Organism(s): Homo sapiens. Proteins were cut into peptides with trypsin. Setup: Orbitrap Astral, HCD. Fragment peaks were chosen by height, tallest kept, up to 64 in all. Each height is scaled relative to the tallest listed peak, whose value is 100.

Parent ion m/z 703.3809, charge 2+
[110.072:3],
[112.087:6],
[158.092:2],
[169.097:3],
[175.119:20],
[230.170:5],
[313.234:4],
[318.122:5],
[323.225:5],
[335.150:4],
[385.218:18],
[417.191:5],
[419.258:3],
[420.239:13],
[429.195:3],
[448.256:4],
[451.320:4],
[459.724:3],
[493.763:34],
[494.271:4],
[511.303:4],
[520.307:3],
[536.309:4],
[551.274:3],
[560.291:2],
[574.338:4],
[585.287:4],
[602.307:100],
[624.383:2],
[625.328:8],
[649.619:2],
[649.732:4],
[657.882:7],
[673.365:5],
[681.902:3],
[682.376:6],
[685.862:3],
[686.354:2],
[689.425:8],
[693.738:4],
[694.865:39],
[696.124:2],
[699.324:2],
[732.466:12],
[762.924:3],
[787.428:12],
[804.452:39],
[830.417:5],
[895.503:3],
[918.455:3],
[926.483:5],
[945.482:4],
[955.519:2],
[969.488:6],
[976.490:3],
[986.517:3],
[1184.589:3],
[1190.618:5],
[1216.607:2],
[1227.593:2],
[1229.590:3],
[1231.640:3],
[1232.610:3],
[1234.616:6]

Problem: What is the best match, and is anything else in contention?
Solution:
1) (tmtpro)-DLRDPAVC(cam)R (0.95)

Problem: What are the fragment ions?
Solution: 175.12 = y1 +R | 335.15 = y2 +C(cam) | 602.31 = y5 +PAV | 986.52 = y8 +LRD | 493.76 = y8^2 | 420.24 = b1 +(tmtpro)-D | 689.43 = b3 +LR | 804.45 = b4 +D | 536.31 = b7^2 +PAV | 1231.64 = b8 +C(cam) | 158.09 = y1-17 | 318.12 = y2-17 | 417.19 = y3-17 | 699.32 = y6-18 | 969.49 = y8-17 | 787.43 = b4-17 | 955.52 = b6-17 | 694.87 = precursor-17^2 | 169.10 = internal PA | 385.22 = internal LRD | 112.09 = imm R-17

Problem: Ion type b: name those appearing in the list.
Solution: b1, b3, b4, b7 and b8.

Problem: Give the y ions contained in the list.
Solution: y1, y2, y5 and y8.

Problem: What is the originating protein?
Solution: Laminin subunit beta-2 (LAMB2, P55268), residues 400 to 408.

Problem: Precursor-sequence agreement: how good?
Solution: Expected m/z 703.3807; deviation +0.3 ppm.